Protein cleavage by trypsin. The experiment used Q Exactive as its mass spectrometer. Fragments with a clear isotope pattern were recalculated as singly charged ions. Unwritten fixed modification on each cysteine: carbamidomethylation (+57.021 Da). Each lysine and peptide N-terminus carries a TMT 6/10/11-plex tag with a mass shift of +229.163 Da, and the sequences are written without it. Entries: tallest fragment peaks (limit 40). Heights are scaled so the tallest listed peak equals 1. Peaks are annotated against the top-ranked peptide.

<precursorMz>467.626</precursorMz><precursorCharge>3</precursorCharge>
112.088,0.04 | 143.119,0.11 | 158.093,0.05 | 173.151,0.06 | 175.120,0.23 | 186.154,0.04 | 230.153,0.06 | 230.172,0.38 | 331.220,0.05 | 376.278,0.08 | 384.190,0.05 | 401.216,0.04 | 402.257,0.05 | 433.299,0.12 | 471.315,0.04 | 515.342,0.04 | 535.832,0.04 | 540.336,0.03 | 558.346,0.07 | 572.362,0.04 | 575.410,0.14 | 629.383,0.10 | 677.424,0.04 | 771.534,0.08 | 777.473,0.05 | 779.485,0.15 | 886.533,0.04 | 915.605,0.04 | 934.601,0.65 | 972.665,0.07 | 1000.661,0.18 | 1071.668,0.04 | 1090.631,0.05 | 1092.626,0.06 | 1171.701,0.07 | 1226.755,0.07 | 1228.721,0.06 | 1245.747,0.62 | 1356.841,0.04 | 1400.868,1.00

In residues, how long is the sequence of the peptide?
Its length is 9 residues.

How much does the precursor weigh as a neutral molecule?
1399.856 Da, the result of (m/z minus 1.00728) times 3.

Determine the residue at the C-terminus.
Arginine (R)

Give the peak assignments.
175.120 y1, 401.216 y3, 886.533 y6, 535.832 y8(2+), 331.220 b1, 402.257 b2, 515.342 b3, 572.362 b4, 1000.661 b6, 1226.755 b8, 158.093 y1-17, 384.190 y3-17, 972.665 a6, 1400.868 prec, 112.088 immonium R-17, 230.172 intact tag

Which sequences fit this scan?
TALGAKPER (0.99)

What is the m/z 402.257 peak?
m/z 402.257 is due to b2, that is, the first 2 residues (TA), charge 1+.

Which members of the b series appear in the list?
b1, b2, b3, b4, b6 and b8.

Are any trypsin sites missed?
No site was missed.